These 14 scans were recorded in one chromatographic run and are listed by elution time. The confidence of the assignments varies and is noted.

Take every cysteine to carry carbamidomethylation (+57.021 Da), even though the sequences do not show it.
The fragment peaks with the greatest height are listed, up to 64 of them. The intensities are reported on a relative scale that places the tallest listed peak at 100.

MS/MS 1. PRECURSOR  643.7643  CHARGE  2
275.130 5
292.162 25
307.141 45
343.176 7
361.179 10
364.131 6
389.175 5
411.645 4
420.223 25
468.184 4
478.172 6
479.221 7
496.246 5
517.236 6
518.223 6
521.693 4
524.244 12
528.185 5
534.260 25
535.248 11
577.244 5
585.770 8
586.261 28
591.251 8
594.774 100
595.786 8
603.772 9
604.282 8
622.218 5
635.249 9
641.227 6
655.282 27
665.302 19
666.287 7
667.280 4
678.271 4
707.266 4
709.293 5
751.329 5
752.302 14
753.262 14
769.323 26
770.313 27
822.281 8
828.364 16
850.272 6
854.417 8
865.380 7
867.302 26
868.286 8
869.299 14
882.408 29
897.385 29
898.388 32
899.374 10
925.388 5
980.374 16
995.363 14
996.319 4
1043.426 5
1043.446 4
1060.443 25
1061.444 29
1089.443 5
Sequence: KYS(+79.97)YMNICK
Est. probability: 0.99
Neutral mass: 1285.514 Da; Order taken from the database: K1-Y2, C8-K9
Ion assignments: b2 at 292.162; y2 at 307.141; b3-H3PO4 at 361.179; y3 at 420.223; y4-NH3 at 517.236; b4-H3PO4 at 524.244; y4 at 534.260; prec-H3PO4^2 at 594.774; b4 at 622.218; prec-NH3^2 at 635.249; b5-H3PO4 at 655.282; y5 at 665.302; b5 at 753.262; b6-H3PO4 at 769.323; y6 at 828.364; b6-NH3 at 850.272; b6 at 867.302; b7-H3PO4 at 882.408; y7-H3PO4 at 897.385; y7-H3PO4 isotope at 898.388; b7 at 980.374; y7 at 995.363; y8-H3PO4 at 1060.443; y8-H3PO4 isotope at 1061.444

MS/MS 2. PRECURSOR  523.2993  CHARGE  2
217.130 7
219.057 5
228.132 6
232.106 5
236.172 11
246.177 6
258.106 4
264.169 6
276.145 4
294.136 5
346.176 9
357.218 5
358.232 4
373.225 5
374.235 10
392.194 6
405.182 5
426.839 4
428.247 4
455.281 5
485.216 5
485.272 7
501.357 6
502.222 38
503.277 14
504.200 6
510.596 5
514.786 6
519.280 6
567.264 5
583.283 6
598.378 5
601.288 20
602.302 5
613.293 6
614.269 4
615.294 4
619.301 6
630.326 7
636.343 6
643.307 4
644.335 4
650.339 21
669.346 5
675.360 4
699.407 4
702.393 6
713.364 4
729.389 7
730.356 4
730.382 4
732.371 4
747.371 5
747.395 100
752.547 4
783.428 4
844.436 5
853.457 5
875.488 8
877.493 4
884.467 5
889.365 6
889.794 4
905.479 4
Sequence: GLKPFEQVK
Est. probability: 0.99
Neutral mass: 1044.584 Da; Cleavage: one end was not made by the enzyme; Order taken from the database: G1-L2, V8-K9
Ion assignments: y2 at 246.177; y3 at 374.235; PFEQ internal at 502.222; y4 at 503.277; prec-NH3^2 at 514.786; PFEQV internal at 601.288; y5 at 650.339; y6-H2O at 729.389; y6 at 747.395; y7 at 875.488

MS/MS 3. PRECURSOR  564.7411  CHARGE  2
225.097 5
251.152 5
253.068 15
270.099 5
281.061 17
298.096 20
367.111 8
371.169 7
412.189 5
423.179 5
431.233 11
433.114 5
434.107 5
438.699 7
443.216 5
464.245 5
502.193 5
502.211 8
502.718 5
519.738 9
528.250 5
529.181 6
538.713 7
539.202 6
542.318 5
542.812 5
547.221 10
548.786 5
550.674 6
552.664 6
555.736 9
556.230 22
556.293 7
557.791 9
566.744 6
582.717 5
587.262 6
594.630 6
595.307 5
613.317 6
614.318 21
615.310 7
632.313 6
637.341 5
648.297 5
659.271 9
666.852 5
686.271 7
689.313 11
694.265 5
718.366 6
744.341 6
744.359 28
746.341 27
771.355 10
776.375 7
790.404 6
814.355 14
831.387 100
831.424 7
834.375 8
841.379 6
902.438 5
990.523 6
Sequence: CHSMGIMHR
Est. probability: 0.99
Neutral mass: 1127.468 Da; Cleavage: one end was not made by the enzyme; Order taken from the database: C1-H2, M7-R9
Ion assignments: a2 at 270.099; b2 at 298.096; b3-H2O at 367.111; y3 at 443.216; prec-H2O^2 at 555.736; prec-NH3^2 at 556.230; y4 at 556.293; y5 at 613.317; b6 at 686.271; y6 at 744.359; y7-NH3 at 814.355; y7 at 831.387

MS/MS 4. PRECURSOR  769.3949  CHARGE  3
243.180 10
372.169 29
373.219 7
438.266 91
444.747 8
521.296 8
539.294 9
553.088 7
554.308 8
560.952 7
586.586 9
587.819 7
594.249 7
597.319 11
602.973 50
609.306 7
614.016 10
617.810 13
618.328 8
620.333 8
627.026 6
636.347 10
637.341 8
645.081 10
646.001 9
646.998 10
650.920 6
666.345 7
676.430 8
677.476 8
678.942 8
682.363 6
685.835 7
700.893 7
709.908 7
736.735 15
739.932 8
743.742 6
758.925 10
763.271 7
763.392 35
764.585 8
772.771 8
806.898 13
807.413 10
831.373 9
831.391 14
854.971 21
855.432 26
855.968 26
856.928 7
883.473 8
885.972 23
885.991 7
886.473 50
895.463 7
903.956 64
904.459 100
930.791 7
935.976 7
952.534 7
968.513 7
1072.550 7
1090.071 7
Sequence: EEIKPPPPPSPPPRPAT(+79.97)PPPK
Est. probability: 0.85
Other possibilities: something unlisted, 0.15
Neutral mass: 2305.163 Da; Order taken from the database: E1-I3, P9-S10, R14-T17, P18-K21
Ion assignments: b3 at 372.169; y4 at 438.266; b8^2 at 444.747; y5-H3PO4 at 521.296; b5 at 597.319; y11-NH3^2 at 609.306; y11^2 at 617.810; b13^2 at 682.363; prec-H3PO4^3 at 736.735; prec-H2O^3 at 763.392; y15^2 at 806.898; y17-H3PO4^2 at 854.971; y16^2 at 855.432; b17-H3PO4^2 at 885.972; y17-NH3^2 at 895.463; y17^2 at 903.956; y17^2 isotope at 904.459; b9-NH3 at 968.513; b10 at 1072.550

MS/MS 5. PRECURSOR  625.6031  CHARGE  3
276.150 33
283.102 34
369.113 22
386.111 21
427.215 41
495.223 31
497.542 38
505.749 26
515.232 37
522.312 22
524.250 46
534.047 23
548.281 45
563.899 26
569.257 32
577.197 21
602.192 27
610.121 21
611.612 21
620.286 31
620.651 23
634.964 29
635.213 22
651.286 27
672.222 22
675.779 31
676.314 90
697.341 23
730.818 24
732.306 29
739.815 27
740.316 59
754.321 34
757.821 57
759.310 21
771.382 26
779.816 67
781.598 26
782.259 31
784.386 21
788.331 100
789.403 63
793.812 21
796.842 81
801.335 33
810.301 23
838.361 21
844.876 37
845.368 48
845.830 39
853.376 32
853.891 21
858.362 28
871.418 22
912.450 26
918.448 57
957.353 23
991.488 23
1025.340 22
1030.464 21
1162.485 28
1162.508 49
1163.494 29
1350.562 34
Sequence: none found
Neutral mass: 1873.787 Da

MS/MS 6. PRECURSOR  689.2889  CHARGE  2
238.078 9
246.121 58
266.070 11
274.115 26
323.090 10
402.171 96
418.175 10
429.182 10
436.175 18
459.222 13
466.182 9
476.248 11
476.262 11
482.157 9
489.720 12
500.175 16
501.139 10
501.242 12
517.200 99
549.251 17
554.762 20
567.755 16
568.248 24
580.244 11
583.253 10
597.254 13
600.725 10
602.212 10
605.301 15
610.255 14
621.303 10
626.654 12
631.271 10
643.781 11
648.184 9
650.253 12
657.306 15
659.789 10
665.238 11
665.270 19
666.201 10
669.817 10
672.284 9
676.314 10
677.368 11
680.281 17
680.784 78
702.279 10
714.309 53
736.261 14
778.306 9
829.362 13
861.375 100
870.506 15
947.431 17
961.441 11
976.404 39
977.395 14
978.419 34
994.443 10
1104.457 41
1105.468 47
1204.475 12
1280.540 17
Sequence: none found
Neutral mass: 1376.563 Da

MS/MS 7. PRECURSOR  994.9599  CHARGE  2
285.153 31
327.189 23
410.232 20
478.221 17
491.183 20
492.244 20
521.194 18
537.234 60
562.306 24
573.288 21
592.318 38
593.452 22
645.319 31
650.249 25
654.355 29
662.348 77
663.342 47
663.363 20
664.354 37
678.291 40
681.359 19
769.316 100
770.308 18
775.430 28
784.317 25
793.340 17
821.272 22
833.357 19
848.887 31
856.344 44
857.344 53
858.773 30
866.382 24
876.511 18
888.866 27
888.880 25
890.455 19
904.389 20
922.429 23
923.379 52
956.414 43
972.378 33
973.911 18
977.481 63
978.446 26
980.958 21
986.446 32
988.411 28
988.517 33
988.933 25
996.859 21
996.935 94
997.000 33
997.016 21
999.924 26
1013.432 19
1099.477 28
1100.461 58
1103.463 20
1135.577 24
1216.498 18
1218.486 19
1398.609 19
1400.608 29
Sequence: LVNTYALDSGVSTMNEM(+15.99)K
Est. probability: 0.85
Other possibilities: LVNTYALDSGVSTM(+15.99)NEMK, 0.10
Positional isomers that this scan does not fully resolve.
Neutral mass: 1987.905 Da; Cleavage: one end was not made by the enzyme; Order taken from the database: L1-V2, N3-Y5, G10-V11, T13-M14, N15-K18
Ion assignments (first sequence): b4-H2O at 410.232; y4 at 537.234; b5-H2O at 573.288; b6-NH3 at 645.319; y5-H2O at 650.249; b6 at 662.348; y6 at 769.316; b7 at 775.430; y7 at 856.344; y16^2 at 888.880; b8 at 890.455; b9 at 977.481; prec-NH3^2 at 986.446; y10 at 1099.477; y13 at 1398.609

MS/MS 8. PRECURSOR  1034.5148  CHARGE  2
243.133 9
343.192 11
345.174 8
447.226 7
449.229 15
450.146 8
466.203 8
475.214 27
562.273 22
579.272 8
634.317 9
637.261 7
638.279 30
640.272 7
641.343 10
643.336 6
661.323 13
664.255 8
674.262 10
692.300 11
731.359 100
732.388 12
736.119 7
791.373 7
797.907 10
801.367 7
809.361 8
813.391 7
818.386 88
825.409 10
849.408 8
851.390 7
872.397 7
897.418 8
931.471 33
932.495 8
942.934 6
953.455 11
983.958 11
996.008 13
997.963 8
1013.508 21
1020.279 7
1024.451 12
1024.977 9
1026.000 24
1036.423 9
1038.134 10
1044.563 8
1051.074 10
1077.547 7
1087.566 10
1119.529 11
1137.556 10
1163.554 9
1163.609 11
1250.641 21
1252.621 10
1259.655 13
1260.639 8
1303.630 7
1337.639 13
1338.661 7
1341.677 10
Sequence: LETMYK(+43.01)SQLLSPGQTSNK
Est. probability: 0.90
Neutral mass: 2067.015 Da; Order taken from the database: L1-E2, T3-M4, S7-Q8, G13-Q14, T15-K18
Ion assignments: b2 at 243.133; a4 at 447.226; y4 at 449.229; b4 at 475.214; y6 at 634.317; b5 at 638.279; y7 at 731.359; b6-H2O at 791.373; y8-NH3 at 801.367; y8 at 818.386; y9 at 931.471; b8 at 1024.451; prec-NH3^2 at 1026.000; y10 at 1044.563; b9-H2O at 1119.529; b9 at 1137.556; b10 at 1250.641; y12 at 1259.655

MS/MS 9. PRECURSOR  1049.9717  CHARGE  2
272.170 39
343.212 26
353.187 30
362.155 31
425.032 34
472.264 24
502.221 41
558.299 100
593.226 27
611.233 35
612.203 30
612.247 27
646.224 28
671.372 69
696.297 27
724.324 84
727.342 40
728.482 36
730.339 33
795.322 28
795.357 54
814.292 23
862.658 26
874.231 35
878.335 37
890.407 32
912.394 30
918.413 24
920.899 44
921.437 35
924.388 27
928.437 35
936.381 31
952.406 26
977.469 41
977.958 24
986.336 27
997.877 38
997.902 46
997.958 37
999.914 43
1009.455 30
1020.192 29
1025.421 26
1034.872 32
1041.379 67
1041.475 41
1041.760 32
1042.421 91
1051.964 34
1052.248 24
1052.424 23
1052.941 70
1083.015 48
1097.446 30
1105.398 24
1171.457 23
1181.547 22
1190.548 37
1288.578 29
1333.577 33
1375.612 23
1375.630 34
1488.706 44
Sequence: CVTSYLADCETQLSQAPR
Est. probability: 0.70
Other possibilities: something unlisted, 0.30
Neutral mass: 2097.929 Da
Ion assignments: y2 at 272.170; y3 at 343.212; y5 at 558.299; y6 at 671.372; b6 at 724.324; b7 at 795.357; prec-NH3^2 at 1041.475; b9-H2O at 1052.424; y12 at 1375.630; y13 at 1488.706

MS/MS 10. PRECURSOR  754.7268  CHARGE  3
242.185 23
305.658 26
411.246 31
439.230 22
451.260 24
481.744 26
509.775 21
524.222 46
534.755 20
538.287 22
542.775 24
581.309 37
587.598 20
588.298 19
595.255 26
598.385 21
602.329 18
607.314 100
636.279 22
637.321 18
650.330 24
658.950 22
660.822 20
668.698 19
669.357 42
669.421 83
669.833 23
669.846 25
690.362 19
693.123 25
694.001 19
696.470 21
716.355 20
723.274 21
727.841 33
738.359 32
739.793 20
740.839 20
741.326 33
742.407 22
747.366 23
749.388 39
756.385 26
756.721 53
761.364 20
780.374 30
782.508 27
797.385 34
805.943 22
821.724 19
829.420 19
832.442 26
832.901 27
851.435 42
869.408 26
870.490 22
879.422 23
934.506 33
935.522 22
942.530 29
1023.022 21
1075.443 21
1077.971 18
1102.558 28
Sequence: no peptide assigned
Neutral mass: 2261.159 Da

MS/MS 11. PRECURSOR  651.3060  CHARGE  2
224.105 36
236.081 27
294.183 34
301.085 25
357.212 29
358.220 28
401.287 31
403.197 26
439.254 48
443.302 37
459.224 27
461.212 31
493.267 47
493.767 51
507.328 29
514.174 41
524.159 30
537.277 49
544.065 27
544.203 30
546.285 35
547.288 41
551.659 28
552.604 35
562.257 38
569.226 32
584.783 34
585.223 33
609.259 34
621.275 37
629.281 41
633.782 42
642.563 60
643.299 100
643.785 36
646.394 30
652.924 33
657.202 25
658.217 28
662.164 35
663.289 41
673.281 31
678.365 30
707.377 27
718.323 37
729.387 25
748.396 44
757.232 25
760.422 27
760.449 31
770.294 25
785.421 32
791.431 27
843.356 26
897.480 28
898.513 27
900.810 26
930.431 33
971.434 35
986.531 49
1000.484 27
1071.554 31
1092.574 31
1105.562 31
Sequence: DDSSHDLMLLR
Est. probability: 0.65
Other possibilities: something unlisted, 0.35
Neutral mass: 1300.597 Da
Ion assignments: y3 at 401.287; y10-H2O^2 at 584.783; b6 at 657.202; y6 at 760.449; b7 at 770.294; y7 at 897.480; y9 at 1071.554

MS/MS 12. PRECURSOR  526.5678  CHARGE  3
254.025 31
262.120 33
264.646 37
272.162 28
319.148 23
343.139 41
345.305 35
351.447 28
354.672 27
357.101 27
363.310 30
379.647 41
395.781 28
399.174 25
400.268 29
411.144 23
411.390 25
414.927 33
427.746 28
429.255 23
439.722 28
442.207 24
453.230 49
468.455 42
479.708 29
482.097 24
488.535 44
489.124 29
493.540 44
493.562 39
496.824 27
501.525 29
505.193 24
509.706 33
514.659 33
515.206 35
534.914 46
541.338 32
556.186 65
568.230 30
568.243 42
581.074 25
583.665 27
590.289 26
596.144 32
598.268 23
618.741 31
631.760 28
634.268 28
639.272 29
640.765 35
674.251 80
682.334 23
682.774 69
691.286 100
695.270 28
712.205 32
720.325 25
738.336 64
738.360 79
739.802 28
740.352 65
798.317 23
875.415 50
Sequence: VPNMTCHGIDFMR
Est. probability: 0.99
Neutral mass: 1576.682 Da; Cleavage: one end was not made by the enzyme; Order taken from the database: T5-C6, G8-I9, F11-R13
Ion assignments: b4 at 442.207; y3 at 453.230; y8-NH3^2 at 509.706; y4 at 568.243; y10^2 at 634.268; y11-NH3^2 at 682.774; y11^2 at 691.286; y6 at 738.360; y12^2 at 739.802; y7 at 875.415

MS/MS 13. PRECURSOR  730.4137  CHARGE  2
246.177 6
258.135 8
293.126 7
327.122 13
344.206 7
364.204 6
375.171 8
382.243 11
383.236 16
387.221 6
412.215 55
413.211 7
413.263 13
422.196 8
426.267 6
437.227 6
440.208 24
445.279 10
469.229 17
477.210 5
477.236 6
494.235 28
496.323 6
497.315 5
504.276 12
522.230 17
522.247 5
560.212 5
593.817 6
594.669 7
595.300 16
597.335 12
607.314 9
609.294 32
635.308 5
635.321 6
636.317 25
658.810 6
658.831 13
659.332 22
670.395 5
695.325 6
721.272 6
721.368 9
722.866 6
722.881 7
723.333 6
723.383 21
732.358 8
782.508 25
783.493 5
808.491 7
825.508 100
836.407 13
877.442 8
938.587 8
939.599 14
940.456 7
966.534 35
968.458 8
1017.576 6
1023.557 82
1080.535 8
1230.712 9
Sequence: MVSGFIPLK(+43.01)PTVK
Est. probability: 0.40
Other possibilities: something unlisted, 0.60
Neutral mass: 1458.813 Da
Ion assignments: y2 at 246.177; b4 at 375.171; y7^2 at 413.263; y4-H2O at 426.267; a5 at 494.235; b5 at 522.230; b6 at 635.321; b7 at 732.358; y7-NH3 at 808.491; y7 at 825.508; y8 at 938.587

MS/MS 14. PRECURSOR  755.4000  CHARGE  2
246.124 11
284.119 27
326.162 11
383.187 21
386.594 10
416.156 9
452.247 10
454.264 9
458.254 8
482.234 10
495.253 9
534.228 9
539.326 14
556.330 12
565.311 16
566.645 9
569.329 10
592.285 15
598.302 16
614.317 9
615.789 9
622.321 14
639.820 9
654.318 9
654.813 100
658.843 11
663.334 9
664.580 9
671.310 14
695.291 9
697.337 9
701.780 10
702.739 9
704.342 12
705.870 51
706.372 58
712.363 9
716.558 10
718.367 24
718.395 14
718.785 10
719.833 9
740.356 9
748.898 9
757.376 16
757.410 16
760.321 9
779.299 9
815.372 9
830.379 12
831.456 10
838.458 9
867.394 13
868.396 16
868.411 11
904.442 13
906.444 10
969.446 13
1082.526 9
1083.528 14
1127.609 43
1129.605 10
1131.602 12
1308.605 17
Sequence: VPADPAQLAAQMLGK
Est. probability: 0.40
Other possibilities: something unlisted, 0.60
Neutral mass: 1508.785 Da
Ion assignments: b4 at 383.187; y14^2 at 705.870; y14^2 isotope at 706.372; y7 at 718.395; y11 at 1127.609

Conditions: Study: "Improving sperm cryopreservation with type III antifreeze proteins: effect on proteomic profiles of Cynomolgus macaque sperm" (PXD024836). The sample: organism: Macaca fascicularis; material: sperm. The digesting enzyme was trypsin. These spectra were measured on timsTOF Pro.